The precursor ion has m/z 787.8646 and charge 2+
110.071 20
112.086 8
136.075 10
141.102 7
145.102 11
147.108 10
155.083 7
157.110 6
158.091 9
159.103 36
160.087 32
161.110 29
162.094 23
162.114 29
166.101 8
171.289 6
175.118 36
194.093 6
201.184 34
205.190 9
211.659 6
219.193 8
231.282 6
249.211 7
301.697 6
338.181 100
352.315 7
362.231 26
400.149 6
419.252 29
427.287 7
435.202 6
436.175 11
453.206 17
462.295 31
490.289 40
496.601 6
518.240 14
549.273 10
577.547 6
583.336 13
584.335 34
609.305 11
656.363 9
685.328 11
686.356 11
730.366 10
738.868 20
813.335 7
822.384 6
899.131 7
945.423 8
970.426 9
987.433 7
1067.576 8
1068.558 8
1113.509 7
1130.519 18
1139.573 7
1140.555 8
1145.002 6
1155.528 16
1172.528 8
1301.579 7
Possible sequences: {"[iTRAQ8plex]-GGAPS[Phospho]PDRDYR": "high"}
PTMs: an iTRAQ 8-plex tag on the N-terminus and phosphorylation on S5; Precursor error: -2.9 ppm; Intensity explained: 40%; Bonds covered: 7 of 10; Order taken from the database: P4-D7
Ion assignments: immonium R-17 (112.086), immonium Y (136.075), y(1)-18 (157.110), y(1)-17 (158.091), y(1) (175.118), y(2) (338.181), b(1) (362.231), b(2) (419.252), y(3)-18 (435.202), y(3)-17 (436.175), y(3) (453.206), a(3) (462.295), b(3) (490.289), y(4) (609.305), b(5)-98 (656.363), precursor-98^2 (738.868), b(9)-98 (1139.573)

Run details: Material from Phaeodactylum tricornutum was analysed. Recorded for this sample: material: cells; fraction: fraction 2. Instrument = LTQ Orbitrap Velos.